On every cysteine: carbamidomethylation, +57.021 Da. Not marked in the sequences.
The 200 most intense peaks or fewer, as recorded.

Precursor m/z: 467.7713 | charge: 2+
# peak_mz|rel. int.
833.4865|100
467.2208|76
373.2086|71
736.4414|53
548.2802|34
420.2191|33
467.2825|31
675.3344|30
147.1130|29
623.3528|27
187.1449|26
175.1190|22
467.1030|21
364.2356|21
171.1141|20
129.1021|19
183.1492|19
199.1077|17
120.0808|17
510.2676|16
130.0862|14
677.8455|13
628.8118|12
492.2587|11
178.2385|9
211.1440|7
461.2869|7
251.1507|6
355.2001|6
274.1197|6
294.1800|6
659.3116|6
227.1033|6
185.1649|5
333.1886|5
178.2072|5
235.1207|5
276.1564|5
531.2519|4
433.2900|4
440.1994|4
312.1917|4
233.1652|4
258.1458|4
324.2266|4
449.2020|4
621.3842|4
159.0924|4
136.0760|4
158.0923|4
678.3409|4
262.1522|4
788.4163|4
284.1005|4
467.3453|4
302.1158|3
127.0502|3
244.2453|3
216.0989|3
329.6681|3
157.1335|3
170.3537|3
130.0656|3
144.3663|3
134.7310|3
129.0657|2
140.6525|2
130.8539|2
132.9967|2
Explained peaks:
ion	m/z
y1	147.1130
y2	276.1564
y3	373.2086
y4	510.2676
y5	623.3528
y6	736.4414
y7	833.4865
b2	199.1077
b3	312.1917
y1-H2O	129.1021
y1-NH3	130.0862
y2-H2O	258.1458
y3-H2O	355.2001
y4-H2O	492.2587
b3-H2O	294.1800
a2	171.1141
internal PL-CO	183.1492
internal PL	211.1440
internal PE	227.1033
internal HP	235.1207
internal LH	251.1507
internal PLL	324.2266
internal LLH	364.2356
internal PLLH	461.2869
Peptide candidates:
#1 TPLLHPEK (very strong)
Mods: none
Elemental formula: C43H71N11O12
Theoretical neutral mass: 933.5284 Da
Explained intensity: 52%
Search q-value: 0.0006
Observed mass: 933.528 Da
Specificity: one end was not made by the enzyme

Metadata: Species in the dataset: Spodoptera frugiperda and Trichoplusia ni. Sample conditions: strain: High Five; material: cells; extract: tryptic peptides, high pH reversed-phase prefractionated; method: MaxQuant Andromeda peak list, HCD FTMS. The proteins had been digested by trypsin. Multiply charged fragments may be listed at their singly charged m/z, since the data were charge-deconvoluted.